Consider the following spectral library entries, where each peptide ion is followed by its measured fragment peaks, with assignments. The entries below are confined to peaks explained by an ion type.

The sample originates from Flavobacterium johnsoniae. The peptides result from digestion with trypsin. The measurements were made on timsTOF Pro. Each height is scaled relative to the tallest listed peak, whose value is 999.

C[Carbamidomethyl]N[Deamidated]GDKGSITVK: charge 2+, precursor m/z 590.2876
• 1179.5651 ... 999 parent
• 904.5049 ... 16 y9
• 815.3284 ... 54 b8-H2O
• 720.2571 ... 70 b7
• 604.3669 ... 42 y6
• 581.7700 ... 61 parent-NH3 2+
• 581.2836 ... 126 parent-H2O 2+
• 510.2675 ... 132 y10 2+
• 508.2286 ... 38 b10-H2O 2+
• 467.6997 ... 65 b9 2+
• 448.1119 ... 52 b4
• 276.0626 ... 35 b2
Probability correct: 0.99